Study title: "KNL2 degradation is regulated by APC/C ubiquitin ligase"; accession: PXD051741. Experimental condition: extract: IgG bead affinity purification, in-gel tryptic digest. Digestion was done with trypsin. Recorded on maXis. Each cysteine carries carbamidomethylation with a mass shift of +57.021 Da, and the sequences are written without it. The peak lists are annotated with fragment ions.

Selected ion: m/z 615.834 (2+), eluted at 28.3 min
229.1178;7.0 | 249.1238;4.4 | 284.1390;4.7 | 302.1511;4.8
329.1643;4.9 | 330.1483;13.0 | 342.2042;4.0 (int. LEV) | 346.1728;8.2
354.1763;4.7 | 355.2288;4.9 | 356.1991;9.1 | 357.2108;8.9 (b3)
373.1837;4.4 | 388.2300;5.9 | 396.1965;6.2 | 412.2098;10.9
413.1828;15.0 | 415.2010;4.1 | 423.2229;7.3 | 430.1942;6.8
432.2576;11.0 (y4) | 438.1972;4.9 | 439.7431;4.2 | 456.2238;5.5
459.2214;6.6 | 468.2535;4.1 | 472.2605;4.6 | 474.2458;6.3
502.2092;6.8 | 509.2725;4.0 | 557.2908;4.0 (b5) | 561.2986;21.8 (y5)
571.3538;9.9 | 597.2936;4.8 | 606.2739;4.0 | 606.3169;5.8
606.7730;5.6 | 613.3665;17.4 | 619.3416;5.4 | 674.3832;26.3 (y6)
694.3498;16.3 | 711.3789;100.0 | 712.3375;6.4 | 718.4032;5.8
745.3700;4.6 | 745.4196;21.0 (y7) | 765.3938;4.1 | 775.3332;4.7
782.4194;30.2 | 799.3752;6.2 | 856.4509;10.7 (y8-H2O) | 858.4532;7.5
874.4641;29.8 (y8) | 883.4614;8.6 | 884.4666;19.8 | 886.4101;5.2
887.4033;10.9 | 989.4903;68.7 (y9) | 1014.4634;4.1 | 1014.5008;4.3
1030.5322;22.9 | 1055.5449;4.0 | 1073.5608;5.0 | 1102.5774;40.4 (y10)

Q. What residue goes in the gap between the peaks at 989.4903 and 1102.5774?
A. Gap: 113.0871 | Match: leucine or isoleucine (L/I) | Residue mass: 113.0841

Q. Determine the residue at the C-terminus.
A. Arginine [R].

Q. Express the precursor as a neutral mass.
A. Mass (neutral) 1229.653 Da, computed as (m/z − 1.00728) × 2.

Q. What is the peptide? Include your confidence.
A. KLDEALEVASR
Confidence: 90%
Probably co-isolated: QAFTAPPENVR [z=2] - y3 388.2300, y6 711.3789, y7 782.4194, y8 883.4614, y9 1030.5322